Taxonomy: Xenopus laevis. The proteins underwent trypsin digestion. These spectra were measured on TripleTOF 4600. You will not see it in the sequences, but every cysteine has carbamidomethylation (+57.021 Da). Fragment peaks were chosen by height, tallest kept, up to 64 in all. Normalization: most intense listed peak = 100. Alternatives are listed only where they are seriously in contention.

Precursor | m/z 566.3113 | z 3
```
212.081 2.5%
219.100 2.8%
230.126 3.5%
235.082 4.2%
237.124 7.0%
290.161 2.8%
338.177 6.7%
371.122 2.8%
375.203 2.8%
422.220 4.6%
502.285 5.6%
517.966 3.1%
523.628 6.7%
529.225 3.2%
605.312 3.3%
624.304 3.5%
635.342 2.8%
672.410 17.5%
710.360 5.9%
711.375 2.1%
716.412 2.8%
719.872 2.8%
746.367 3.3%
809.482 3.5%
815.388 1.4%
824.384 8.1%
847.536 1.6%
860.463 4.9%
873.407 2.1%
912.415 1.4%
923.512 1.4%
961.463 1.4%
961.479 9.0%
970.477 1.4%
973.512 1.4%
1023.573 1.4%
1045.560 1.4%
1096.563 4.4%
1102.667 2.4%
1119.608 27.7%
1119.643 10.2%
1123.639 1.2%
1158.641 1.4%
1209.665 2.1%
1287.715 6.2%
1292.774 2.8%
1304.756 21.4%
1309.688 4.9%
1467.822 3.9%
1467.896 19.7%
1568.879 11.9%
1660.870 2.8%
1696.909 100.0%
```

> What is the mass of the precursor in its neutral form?
1695.912 Da, which is the difference m/z − 1.00728 multiplied by 3.

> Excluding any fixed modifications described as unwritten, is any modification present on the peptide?
No modifications to list.

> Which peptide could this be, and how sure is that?
GATYGKPVNHGINQLK
Chance of being right: 99%
Other contenders: n/a

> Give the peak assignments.
672.410: y6
809.482: y7
923.512: y8
1119.643: y10
1304.756: y12
1467.822: y13
1568.879: y14
523.628: y14^3+
338.177: b7^2+
1309.688: b13
1287.715: y12-NH3
710.360: b14-H2O^2+
422.220: int(NHGI)